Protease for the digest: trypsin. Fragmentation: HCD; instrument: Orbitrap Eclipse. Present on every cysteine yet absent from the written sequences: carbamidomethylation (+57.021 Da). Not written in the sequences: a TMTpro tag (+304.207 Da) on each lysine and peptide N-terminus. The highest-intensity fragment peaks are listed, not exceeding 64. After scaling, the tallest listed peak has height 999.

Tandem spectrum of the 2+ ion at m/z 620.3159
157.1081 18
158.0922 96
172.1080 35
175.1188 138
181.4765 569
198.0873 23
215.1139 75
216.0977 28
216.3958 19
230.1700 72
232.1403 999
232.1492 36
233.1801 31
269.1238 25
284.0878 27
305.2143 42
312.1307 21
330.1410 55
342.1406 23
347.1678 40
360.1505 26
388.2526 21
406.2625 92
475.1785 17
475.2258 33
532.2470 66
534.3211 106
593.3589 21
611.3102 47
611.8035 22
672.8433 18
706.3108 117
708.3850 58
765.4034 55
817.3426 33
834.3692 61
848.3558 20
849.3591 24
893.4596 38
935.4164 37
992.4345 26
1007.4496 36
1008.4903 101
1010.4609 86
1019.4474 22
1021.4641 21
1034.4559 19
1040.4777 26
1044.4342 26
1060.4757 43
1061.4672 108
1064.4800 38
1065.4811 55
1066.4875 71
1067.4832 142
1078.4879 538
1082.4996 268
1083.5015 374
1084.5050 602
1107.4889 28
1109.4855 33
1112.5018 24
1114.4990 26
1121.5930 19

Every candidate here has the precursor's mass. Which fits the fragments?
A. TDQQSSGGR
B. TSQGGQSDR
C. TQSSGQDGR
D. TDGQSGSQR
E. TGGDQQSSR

TQSSGQDGR, listed as C. The b and y ions that match come to 5 for A, 3 for B, 13 for C, 3 for D and 3 for E.

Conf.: firm, 99%
Explained peaks:
175.1188  y1 +R
232.1403  y2 +G
347.1678  y3 +D
475.2258  y4 +Q
532.2470  y5 +G
706.3108  y7 +SS
834.3692  y8 +Q
406.2625  b1 +T
534.3211  b2 +Q
708.3850  b4 +SS
765.4034  b5 +G
893.4596  b6 +Q
1008.4903  b7 +D
157.1081  y1-H2O
158.0922  y1-NH3
215.1139  y2-NH3
330.1410  y3-NH3
817.3426  y8-NH3
593.3589  a3
611.3102  p-H2O^2
611.8035  p-NH3^2
360.1505  int QSSG
305.2143  whole tag